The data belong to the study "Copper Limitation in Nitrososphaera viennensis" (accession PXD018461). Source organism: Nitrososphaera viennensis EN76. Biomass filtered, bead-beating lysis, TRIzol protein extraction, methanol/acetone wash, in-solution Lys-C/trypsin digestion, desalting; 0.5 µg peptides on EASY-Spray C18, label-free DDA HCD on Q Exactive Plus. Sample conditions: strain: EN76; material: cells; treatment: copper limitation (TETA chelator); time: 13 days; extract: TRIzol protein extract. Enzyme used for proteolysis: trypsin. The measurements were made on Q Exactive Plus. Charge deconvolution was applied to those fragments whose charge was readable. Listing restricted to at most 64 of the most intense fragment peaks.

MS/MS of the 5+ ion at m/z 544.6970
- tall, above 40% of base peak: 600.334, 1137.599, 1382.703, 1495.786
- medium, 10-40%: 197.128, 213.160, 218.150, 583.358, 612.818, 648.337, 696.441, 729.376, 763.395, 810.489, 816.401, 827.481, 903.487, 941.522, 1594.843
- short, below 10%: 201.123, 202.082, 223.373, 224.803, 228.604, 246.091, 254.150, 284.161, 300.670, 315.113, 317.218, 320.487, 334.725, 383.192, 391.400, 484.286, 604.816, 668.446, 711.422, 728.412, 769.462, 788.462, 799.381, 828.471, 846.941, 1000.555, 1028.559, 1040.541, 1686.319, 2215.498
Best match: VIVRDIMNSPVISASPHDTVRDVAK
Probability: 99%
Theoretical neutral mass: 2718.4487 Da
Mass error: -0.0 ppm
Share of listed intensity explained: 74%
Bonds covered: 17 of 24
Order not fixed by the main ion series: V1-I2, V3-D5, T19-D22, A24-K25
Interpreted peaks: 1382.703 (y13), 1495.786 (y14), 1137.599 (y10), 197.128 (int. PV), 696.441 (b6), 827.481 (b7), 1594.843 (y15), 941.522 (b8), 213.160 (b2), 218.150 (y2), 648.337 (y12 2+), 612.818 (y11 2+), 583.358 (b5), 903.487 (y8), 1028.559 (b9), 201.123 (y2-NH3), 1040.541 (y9), 284.161 (int. SPV), 668.446 (a6), 246.091 (int. MN), 317.218 (y3), 788.462 (y7), 202.082 (int. NS), 1000.555 (a9), 484.286 (int. IVRD)